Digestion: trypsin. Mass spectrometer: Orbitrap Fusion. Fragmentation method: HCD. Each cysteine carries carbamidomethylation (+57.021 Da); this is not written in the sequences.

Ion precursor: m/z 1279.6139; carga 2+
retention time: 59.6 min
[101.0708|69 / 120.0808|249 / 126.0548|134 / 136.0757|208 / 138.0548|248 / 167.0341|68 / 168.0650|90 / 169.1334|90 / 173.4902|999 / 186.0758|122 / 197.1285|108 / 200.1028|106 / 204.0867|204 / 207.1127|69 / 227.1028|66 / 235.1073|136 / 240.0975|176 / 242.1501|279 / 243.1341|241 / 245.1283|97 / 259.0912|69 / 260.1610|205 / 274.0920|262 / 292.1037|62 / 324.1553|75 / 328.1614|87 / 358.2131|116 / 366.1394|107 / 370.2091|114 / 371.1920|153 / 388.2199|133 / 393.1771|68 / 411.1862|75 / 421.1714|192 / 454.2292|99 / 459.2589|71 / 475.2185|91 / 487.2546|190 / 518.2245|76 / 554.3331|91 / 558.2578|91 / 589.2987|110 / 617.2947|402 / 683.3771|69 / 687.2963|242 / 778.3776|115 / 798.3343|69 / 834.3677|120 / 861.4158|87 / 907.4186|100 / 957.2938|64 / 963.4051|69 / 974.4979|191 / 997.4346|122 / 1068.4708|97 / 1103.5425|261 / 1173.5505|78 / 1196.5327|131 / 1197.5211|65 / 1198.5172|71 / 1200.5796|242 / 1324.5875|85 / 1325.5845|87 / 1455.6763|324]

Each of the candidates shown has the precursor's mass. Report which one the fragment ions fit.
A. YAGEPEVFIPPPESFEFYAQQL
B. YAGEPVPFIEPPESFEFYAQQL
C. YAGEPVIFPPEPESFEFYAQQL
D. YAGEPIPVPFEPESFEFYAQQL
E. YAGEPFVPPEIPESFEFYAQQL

B; YAGEPVPFIEPPESFEFYAQQL. How many b and y ions match? 9 for A, 11 for B, 9 for C, 7 for D and 8 for E.

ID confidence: 0.99
Ion assignments: immonium Q 101.0708 | immonium F 120.0808 | immonium Y 136.0757 | a2 207.1127 | b2 235.1073 | y2-H2O 242.1501 | y2-NH3 243.1341 | y2 260.1610 | internal EPP 324.1553 | internal AQQ 328.1614 | internal PFI 358.2131 | y3-H2O 370.2091 | y3-NH3 371.1920 | y3 388.2199 | a4 393.1771 | internal PPES 411.1862 | b4 421.1714 | y4 459.2589 | internal PFIE 487.2546 | b5 518.2245 | internal PVPFI 554.3331 | internal PPESF 558.2578 | a6 589.2987 | b6 617.2947 | internal PVPFIE 683.3771 | internal PPESFE 687.2963 | b8 861.4158 | b9 974.4979 | b10 1103.5425 | y12 1455.6763